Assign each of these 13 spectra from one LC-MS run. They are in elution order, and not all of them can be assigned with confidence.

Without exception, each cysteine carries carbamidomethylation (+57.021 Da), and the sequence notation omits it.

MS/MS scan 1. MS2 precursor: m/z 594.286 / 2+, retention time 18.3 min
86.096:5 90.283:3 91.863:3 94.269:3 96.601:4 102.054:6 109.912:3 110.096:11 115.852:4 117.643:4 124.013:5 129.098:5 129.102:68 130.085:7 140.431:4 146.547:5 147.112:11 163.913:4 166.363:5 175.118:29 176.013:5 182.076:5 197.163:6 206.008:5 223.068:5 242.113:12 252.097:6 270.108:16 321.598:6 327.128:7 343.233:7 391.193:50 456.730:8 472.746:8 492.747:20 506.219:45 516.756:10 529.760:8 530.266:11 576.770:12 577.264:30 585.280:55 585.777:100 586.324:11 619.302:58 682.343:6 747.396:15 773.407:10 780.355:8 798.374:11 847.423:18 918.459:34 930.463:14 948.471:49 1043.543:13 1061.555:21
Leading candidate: (+26.02)-ENGNKLDSER
Est. probability: 80%
Peak identities: 86.096 [immonium L/I] | 102.054 [immonium E] | 175.118 [y1] | 242.113 [a2] | 252.097 [b2-H2O] | 270.108 [b2] | 327.128 [b3] | 391.193 [y3] | 506.219 [y4] | 516.756 [y9²⁺] | 585.280 [p-H2O²⁺] | 585.777 [p-NH3²⁺] | 619.302 [y5] | 682.343 [b6] | 747.396 [y6] | 780.355 [b7-NH3] | 918.459 [y8]

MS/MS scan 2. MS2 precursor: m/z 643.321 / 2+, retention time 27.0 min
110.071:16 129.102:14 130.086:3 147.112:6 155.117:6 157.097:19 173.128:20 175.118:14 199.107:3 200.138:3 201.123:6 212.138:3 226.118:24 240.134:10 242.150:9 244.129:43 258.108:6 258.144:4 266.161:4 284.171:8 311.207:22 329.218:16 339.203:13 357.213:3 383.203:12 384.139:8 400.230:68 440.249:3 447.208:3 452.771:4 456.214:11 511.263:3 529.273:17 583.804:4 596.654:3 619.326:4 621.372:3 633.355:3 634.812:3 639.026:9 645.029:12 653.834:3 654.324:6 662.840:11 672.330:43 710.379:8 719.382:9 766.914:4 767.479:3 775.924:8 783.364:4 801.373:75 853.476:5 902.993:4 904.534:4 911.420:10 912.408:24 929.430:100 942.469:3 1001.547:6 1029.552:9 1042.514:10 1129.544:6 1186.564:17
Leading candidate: VGSIQEE(+14.02)EPQR
Est. probability: 90%
PTMs: methylation on E7
Order not fixed by the main ion series: P9-Q10
Peak identities: 129.102 [a2] | 157.097 [b2] | 173.128 [int SI-CO] | 175.118 [y1] | 201.123 [int SI] | 226.118 [b3-H2O] | 240.134 [int GSI-H2O] | 242.150 [int IQ] | 244.129 [b3] | 258.108 [int QE] | 258.144 [int GSI] | 329.218 [a4] | 339.203 [b4-H2O] | 357.213 [b4] | 383.203 [y3-NH3] | 400.230 [y3] | 456.214 [y7-H2O²⁺] | 511.263 [y4-H2O] | 529.273 [y4] | 634.812 [p-NH3²⁺] | 654.324 [y5-H2O] | 672.330 [y5] | 783.364 [y6-H2O] | 801.373 [y6] | 911.420 [y7-H2O] | 912.408 [y7-NH3] | 929.430 [y7] | 1042.514 [y8] | 1129.544 [y9] | 1186.564 [y10]

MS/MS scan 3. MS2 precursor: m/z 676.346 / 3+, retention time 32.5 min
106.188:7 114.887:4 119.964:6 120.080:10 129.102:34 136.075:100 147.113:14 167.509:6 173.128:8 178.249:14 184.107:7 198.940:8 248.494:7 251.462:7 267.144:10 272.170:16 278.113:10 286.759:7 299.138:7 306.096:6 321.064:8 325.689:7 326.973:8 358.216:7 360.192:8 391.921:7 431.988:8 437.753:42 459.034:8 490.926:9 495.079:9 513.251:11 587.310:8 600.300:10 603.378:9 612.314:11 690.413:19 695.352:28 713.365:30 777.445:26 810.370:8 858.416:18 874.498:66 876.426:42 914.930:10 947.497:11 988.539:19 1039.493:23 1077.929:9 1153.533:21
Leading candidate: H(+15.99)IM(+15.99)VVTYYNPSSGTGIKK
Est. probability: 75%
Peak identities: 129.102 [y1-H2O] | 136.075 [immonium Y] | 147.113 [y1] | 267.144 [b2] | 278.113 [int YN] | 360.192 [int IM(+15.99)V] | 437.753 [y9²⁺] | 513.251 [b4] | 603.378 [y6] | 612.314 [b5] | 690.413 [y7] | 695.352 [b6-H2O] | 713.365 [b6] | 777.445 [y8] | 858.416 [b7-H2O] | 874.498 [y9] | 876.426 [b7] | 988.539 [y10] | 1039.493 [b8] | 1153.533 [b9]

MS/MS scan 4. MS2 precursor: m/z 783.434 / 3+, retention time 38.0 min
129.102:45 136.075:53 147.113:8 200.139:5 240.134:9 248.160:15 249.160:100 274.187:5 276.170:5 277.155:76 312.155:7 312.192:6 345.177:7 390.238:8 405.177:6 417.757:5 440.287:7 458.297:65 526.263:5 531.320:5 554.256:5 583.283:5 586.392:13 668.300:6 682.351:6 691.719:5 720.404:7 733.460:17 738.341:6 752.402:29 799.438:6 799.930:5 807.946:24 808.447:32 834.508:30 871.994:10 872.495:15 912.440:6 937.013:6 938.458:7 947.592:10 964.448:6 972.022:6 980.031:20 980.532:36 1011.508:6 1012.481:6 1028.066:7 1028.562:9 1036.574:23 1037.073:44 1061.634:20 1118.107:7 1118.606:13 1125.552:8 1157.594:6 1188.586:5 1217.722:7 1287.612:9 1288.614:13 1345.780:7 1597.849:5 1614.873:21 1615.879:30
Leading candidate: IYISEKPGN(+0.98)QGVNLTFKPITK
Est. probability: 90%
Lower-ranked matches: IYISEKPGNQ(+0.98)GVNLTFKPITK, probability 5%
The site of the modification is ambiguous.
PTMs: deamidation on N9
Order not fixed by the main ion series: S4-E5, P7-N9, P18-I19
Peak identities (first sequence): 129.102 [y1-H2O] | 136.075 [immonium Y] | 147.113 [y1] | 248.160 [y2] | 249.160 [a2] | 276.170 [int FK] | 277.155 [b2] | 312.192 [int PIT] | 345.177 [int SEK] | 390.238 [b3] | 417.757 [y7²⁺] | 440.287 [y4-H2O] | 458.297 [y4] | 531.320 [y9²⁺] | 554.256 [int PGN(+0.98)QGV] | 586.392 [y5] | 733.460 [y6] | 799.438 [y15-NH3²⁺] | 807.946 [y15²⁺] | 808.447 [y15²⁺ 13C] | 834.508 [y7] | 871.994 [y16²⁺] | 872.495 [y16²⁺ 13C] | 947.592 [y8] | 980.031 [y18²⁺] | 980.532 [y18²⁺ 13C] | 1028.066 [y19-NH3²⁺] | 1028.562 [y19-NH3²⁺ 13C] | 1036.574 [y19²⁺] | 1037.073 [y19²⁺ 13C] | 1061.634 [y9] | 1118.107 [y20²⁺] | 1118.606 [y20²⁺ 13C] | 1188.586 [b11] | 1217.722 [y11] | 1345.780 [y12] | 1614.873 [y15] | 1615.879 [y15 13C]

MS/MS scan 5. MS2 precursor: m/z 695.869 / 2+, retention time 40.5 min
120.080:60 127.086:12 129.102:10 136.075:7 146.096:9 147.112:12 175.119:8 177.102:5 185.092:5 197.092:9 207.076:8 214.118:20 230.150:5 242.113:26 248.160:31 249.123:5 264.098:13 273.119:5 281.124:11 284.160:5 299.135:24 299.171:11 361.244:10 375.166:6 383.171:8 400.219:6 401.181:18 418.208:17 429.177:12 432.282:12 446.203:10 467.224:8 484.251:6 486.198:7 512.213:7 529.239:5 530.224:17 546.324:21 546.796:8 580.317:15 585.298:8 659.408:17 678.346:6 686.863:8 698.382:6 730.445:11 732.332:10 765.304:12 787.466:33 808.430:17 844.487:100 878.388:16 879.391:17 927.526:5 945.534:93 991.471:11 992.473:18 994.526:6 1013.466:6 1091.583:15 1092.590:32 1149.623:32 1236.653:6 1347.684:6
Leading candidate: (+26.02)-QSGFTGGAINAITK
Est. probability: 85%
PTMs: an acetaldehyde adduct on the N-terminus
Order not fixed by the main ion series: none
Peak identities: 120.080 [immonium F] | 127.086 [a1] | 129.102 [y1-H2O] | 147.112 [y1] | 214.118 [a2] | 230.150 [y2-H2O] | 242.113 [b2] | 248.160 [y2] | 249.123 [int FT] | 281.124 [b3-H2O] | 299.135 [b3] | 299.171 [int AIN] | 361.244 [y3] | 400.219 [int NAIT] | 418.208 [a4] | 429.177 [b4-NH3] | 432.282 [y4] | 446.203 [b4] | 529.239 [b5-H2O] | 530.224 [b5-NH3] | 546.324 [y5] | 659.408 [y6] | 686.863 [p-H2O²⁺] | 730.445 [y7] | 732.332 [b8] | 787.466 [y8] | 844.487 [y9] | 927.526 [y10-H2O] | 945.534 [y10] | 1013.466 [b11-NH3] | 1149.623 [y12] | 1236.653 [y13]

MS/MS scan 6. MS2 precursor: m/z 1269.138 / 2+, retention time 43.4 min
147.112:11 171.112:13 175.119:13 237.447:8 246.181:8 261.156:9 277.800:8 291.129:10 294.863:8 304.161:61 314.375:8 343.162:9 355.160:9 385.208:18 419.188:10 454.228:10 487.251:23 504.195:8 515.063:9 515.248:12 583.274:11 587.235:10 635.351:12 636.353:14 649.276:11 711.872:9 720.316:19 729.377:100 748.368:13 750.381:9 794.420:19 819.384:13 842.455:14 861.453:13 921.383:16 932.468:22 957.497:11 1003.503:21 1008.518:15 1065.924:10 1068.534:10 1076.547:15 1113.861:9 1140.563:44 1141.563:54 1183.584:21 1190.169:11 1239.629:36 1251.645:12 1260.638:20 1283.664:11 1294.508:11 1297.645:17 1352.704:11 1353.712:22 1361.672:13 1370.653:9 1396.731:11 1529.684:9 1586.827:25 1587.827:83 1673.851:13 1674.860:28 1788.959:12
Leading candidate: VAVDYN(+0.98)SLSPHLVHALVATEDER via the M+1 peak
Est. probability: 90%
PTMs: deamidation on N6
Order not fixed by the main ion series: V1-A2, V3-D4, Y5-L8, P10-H11, T19-E20
Peak identities: 171.112 [b2] | 175.119 [y1] | 304.161 [y2] | 385.208 [b4] | 419.188 [y3] | 649.276 [y5] | 720.316 [y6] | 819.384 [y7] | 932.468 [y8] | 1003.503 [y9] | 1140.563 [y10] | 1141.563 [y10 13C] | 1183.584 [y21²⁺] | 1239.629 [y11] | 1297.645 [b12] | 1352.704 [y12] | 1353.712 [y12 13C] | 1586.827 [y14] | 1587.827 [y14 13C] | 1673.851 [y15] | 1674.860 [y15 13C]

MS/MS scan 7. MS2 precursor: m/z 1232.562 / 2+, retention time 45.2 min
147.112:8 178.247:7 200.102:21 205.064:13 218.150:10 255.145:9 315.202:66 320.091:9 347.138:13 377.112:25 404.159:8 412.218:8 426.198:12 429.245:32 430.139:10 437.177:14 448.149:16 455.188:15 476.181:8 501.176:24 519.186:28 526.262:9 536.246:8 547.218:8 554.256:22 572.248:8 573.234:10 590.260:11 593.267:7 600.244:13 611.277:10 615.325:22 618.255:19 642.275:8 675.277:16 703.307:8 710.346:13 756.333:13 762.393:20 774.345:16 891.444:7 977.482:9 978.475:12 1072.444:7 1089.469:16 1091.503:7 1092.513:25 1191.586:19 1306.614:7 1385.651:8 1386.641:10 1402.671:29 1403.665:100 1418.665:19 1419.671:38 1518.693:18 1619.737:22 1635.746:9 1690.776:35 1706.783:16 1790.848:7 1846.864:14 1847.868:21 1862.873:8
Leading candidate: AAGM(+15.99)GDVGVATDPDVNSQ(+0.98)FWNPAK
Est. probability: 65%
Lower-ranked matches: AAGM(+15.99)GDVGVATDPDVN(+0.98)SQFWNPAK, probability 35%
The site of the modification is ambiguous.
Peak identities (first sequence): 147.112 [y1] | 200.102 [b3] | 205.064 [int GM(+15.99)] | 218.150 [y2] | 315.202 [y3] | 320.091 [int M(+15.99)GD] | 347.138 [b4] | 377.112 [int GM(+15.99)GD] | 404.159 [b5] | 412.218 [y4-NH3] | 426.198 [int PDVN] | 429.245 [y4] | 455.188 [b6-CH4SO] | 501.176 [b6-H2O] | 519.186 [b6] | 554.256 [b7-CH4SO] | 590.260 [a7] | 600.244 [b7-H2O] | 611.277 [b8-CH4SO] | 615.325 [y5] | 618.255 [b7] | 642.275 [int PDVNSQ(+0.98)] | 675.277 [b8] | 710.346 [b9-CH4SO] | 756.333 [b9-H2O] | 762.393 [y6] | 774.345 [b9] | 891.444 [y7] | 978.475 [y8] | 1092.513 [y9] | 1191.586 [y10] | 1306.614 [y11] | 1385.651 [y12-H2O] | 1386.641 [y12-NH3] | 1403.665 [y12] | 1518.693 [y13] | 1619.737 [y14] | 1690.776 [y15] | 1846.864 [y17] | 1847.868 [y17 13C]

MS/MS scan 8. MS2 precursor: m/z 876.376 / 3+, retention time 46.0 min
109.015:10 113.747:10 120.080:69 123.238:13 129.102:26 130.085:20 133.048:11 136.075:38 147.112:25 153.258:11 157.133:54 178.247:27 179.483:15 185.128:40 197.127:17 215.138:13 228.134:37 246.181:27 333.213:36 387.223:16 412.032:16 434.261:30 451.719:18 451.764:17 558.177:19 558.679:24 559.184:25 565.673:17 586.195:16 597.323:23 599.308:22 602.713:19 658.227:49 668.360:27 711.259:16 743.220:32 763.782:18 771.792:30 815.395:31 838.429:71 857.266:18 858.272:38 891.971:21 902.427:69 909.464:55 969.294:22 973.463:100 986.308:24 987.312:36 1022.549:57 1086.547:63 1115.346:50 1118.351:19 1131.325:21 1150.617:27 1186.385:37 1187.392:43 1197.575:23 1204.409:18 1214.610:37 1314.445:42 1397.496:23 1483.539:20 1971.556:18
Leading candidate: LAFNDENEEAQVQLASM(+15.99)AYTSVK and an iron(III) ion in place of three protons (+52.911 Da), position not fixed by the fragments
Est. probability: 90%
Peak identities: 120.080 [immonium F] | 129.102 [y1-H2O] | 130.085 [y1-NH3] | 136.075 [immonium Y] | 147.112 [y1] | 157.133 [a2] | 185.128 [b2] | 228.134 [int QV] | 246.181 [y2] | 333.213 [y3] | 412.032 [int ND(+52.91)E] | 434.261 [y4] | 451.719 [y8²⁺] | 597.323 [y5] | 668.360 [y6] | 743.220 [b6] | 815.395 [y7] | 838.429 [y8-CH4SO] | 857.266 [b7] | 902.427 [y8] | 909.464 [y9-CH4SO] | 973.463 [y9] | 986.308 [b8] | 1022.549 [y10-CH4SO] | 1086.547 [y10] | 1115.346 [b9] | 1186.385 [b10] | 1187.392 [b10 13C] | 1197.575 [y11-NH3] | 1214.610 [y11] | 1314.445 [b11]

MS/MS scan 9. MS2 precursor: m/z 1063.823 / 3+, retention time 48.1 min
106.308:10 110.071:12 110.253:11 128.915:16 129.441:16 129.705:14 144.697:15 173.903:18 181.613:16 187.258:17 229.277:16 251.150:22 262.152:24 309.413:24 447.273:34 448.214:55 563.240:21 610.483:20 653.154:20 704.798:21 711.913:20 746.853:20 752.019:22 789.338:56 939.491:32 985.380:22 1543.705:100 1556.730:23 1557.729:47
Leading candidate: M(+15.99)DQSMVTDYPLVHIPEVDWKPEN(+0.98)GESR
Est. probability: 30%
Lower-ranked matches: MDQSM(+15.99)VTDYPLVHIPEVDWKPEN(+0.98)GESR, probability 25%
The site of the modification is ambiguous.
Peak identities (first sequence): 110.071 [immonium H] | 262.152 [y2] | 447.273 [int PLVH] | 448.214 [y4] | 563.240 [y5] | 789.338 [y7] | 1543.705 [y13]

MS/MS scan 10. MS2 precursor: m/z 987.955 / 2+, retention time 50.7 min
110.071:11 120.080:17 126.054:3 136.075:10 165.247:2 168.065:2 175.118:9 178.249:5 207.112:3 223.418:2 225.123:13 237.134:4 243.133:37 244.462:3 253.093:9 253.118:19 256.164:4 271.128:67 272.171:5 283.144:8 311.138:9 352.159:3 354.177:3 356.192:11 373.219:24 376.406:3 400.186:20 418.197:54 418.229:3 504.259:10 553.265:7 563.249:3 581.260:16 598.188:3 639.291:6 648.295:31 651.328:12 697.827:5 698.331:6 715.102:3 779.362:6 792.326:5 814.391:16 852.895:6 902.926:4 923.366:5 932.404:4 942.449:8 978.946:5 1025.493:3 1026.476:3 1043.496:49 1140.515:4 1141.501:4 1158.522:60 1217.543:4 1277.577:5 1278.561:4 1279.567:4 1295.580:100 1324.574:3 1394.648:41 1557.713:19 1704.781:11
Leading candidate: (+42.01)-EVFYVHDTQYFMPTR
Est. probability: 80%
Peak identities: 110.071 [immonium H] | 120.080 [immonium F] | 136.075 [immonium Y] | 175.118 [y1] | 237.134 [int VH] | 243.133 [a2] | 253.093 [int HD] | 253.118 [b2-H2O] | 271.128 [b2] | 283.144 [int FY-CO] | 311.138 [int FY] | 352.159 [int VHD] | 356.192 [y3-NH3] | 373.219 [y3] | 400.186 [b3-H2O] | 418.197 [b3] | 504.259 [y4] | 553.265 [a4] | 563.249 [b4-H2O] | 581.260 [b4] | 639.291 [y10-H2O²⁺] | 648.295 [y10²⁺] | 651.328 [y5] | 697.827 [y11²⁺] | 698.331 [y11²⁺ 13C] | 779.362 [y12²⁺] | 814.391 [y6] | 852.895 [y13²⁺] | 932.404 [b7] | 942.449 [y7] | 978.946 [p-H2O²⁺] | 1025.493 [y8-H2O] | 1026.476 [y8-NH3] | 1043.496 [y8] | 1140.515 [y9-H2O] | 1141.501 [y9-NH3] | 1158.522 [y9] | 1277.577 [y10-H2O] | 1278.561 [y10-NH3] | 1279.567 [y10-NH3 13C] | 1295.580 [y10] | 1324.574 [b10] | 1394.648 [y11] | 1557.713 [y12] | 1704.781 [y13]

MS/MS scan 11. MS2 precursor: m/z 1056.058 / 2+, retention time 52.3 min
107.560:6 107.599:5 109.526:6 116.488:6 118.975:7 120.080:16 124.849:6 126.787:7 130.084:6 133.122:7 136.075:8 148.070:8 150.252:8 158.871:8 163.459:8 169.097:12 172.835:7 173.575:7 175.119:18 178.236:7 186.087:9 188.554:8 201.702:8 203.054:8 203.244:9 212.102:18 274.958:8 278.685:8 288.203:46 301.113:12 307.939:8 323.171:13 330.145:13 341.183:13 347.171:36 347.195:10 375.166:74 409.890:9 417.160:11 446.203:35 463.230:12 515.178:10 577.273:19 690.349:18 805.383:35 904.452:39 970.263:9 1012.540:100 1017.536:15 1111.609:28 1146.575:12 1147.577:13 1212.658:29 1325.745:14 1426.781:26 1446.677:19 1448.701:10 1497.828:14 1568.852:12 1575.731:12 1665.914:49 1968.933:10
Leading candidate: (+26.02)-QGYAPAATITVPAEAAAVDLR
Est. probability: 90%
PTMs: an acetaldehyde adduct on the N-terminus
Order not fixed by the main ion series: Q1-G2, P12-D19
Peak identities: 136.075 [immonium Y] | 169.097 [int AP] | 175.119 [y1] | 212.102 [b2] | 288.203 [y2] | 341.183 [int PAAT] | 347.171 [a3] | 375.166 [b3] | 446.203 [b4] | 1012.540 [y10] | 1111.609 [y11] | 1212.658 [y12] | 1325.745 [y13] | 1426.781 [y14] | 1497.828 [y15] | 1568.852 [y16] | 1665.914 [y17]

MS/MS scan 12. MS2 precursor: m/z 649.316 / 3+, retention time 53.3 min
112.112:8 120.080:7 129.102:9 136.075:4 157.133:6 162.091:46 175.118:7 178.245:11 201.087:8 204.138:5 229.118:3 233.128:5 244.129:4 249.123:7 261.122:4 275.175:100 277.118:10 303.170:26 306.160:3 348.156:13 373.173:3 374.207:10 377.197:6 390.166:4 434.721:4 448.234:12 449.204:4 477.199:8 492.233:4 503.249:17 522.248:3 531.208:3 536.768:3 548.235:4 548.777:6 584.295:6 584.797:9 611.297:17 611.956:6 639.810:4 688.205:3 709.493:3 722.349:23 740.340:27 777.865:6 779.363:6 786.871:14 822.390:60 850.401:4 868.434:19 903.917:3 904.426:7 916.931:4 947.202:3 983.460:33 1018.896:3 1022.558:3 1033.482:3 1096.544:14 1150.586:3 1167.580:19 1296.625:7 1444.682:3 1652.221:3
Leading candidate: (+26.02)-IYAEFEALDKEYAAMR
Est. probability: 80%
Peak identities: 112.112 [a1] | 120.080 [immonium F] | 136.075 [immonium Y] | 175.118 [y1] | 201.087 [int AE] | 229.118 [int LD] | 244.129 [int DK] | 249.123 [int EF-CO] | 275.175 [a2] | 277.118 [int EF] | 303.170 [b2] | 306.160 [y2] | 348.156 [int AEF] | 373.173 [int DKE] | 374.207 [b3] | 377.197 [y3] | 434.721 [y7²⁺] | 448.234 [y4] | 477.199 [int AEFE] | 492.233 [y8²⁺] | 503.249 [b4] | 548.777 [y9²⁺] | 584.295 [y10²⁺] | 611.297 [y5] | 639.810 [y11-H2O²⁺] | 722.349 [y12²⁺] | 740.340 [y6] | 777.865 [y13-H2O²⁺] | 779.363 [b6] | 786.871 [y13²⁺] | 822.390 [y14²⁺] | 850.401 [b7] | 868.434 [y7] | 903.917 [y15²⁺] | 904.426 [y15²⁺ 13C] | 983.460 [y8] | 1096.544 [y9] | 1167.580 [y10] | 1296.625 [y11]

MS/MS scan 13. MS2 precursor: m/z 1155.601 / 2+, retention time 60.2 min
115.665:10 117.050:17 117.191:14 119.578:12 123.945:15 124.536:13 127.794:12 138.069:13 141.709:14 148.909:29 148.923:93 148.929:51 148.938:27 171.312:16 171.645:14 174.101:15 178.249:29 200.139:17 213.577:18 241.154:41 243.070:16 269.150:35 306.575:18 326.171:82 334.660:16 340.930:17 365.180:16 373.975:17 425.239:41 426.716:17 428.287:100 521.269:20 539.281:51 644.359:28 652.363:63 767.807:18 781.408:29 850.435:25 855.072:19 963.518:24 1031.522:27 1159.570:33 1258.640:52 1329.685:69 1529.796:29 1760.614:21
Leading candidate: (+26.02)-EIGVNLESLAVQNCISEPLAK
Est. probability: 90%
PTMs: an acetaldehyde adduct on the N-terminus
Order not fixed by the main ion series: E1-I2, S8-L9, N13-I15, S16-E17, P18-K21
Peak identities: 200.139 [y2-H2O] | 241.154 [a2] | 269.150 [b2] | 326.171 [b3] | 425.239 [b4] | 428.287 [y4] | 521.269 [b5-H2O] | 539.281 [b5] | 644.359 [y6] | 652.363 [b6] | 781.408 [b7] | 850.435 [b8-H2O] | 963.518 [b9-H2O] | 1031.522 [y9] | 1159.570 [y10] | 1258.640 [y11] | 1329.685 [y12] | 1529.796 [y14]

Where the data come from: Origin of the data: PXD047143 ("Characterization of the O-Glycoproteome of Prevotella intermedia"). The sample under study is from Prevotella intermedia ATCC 25611 = DSM 20706. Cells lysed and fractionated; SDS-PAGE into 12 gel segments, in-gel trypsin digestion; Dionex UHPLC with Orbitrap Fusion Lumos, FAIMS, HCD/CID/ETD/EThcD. Protease: trypsin. The peptides were measured on Orbitrap Fusion Lumos.